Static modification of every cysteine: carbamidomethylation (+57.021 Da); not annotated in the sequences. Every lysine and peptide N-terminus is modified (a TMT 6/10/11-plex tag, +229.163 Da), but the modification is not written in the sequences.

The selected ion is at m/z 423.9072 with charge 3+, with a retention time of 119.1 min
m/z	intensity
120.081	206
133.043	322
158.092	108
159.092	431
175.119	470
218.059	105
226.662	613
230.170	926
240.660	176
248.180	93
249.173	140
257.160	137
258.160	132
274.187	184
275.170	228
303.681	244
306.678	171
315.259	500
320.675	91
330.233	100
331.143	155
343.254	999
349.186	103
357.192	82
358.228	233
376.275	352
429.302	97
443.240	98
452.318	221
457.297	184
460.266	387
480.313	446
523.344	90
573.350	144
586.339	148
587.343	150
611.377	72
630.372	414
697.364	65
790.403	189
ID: LHCGLWVR - secure
Mass error: -1.3 ppm
Matched intensity: 67%
Backbone bonds with an ion: 7 of 7
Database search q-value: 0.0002
From protein: Large ribosomal subunit protein bL35m (MRPL35, Q9NZE8)
Protein's organism: Homo sapiens
Observed mass: 1268.700 Da
Residues the ladder does not order: none
What each peak is: imm. C(cam) at 133.04; y1-NH3 at 158.09; imm. W at 159.09; y1 at 175.12; int. CG at 218.06; intact tag at 230.17; b2^2 at 240.66; y2-NH3 at 257.16; y2 at 274.19; a1 at 315.26; b3^2 at 320.68; int. CGL at 331.14; b1 at 343.25; b4^2 at 349.19; int. GLW at 357.19; y3-NH3 at 443.24; a2 at 452.32; y3 at 460.27; b2 at 480.31; y4 at 573.35; y5 at 630.37; b4 at 697.36; y6 at 790.40

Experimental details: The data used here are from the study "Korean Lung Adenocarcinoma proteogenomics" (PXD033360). This one is from Homo sapiens. The sample: material: lung tissue; clinical group: never-smoker lung adenocarcinoma without EGFR or ALK alteration; extract: tryptic peptides, high-pH reversed-phase fraction, global proteome; fraction: 21. Proteins were subjected to digestion with trypsin. Instrument: Q Exactive, HCD.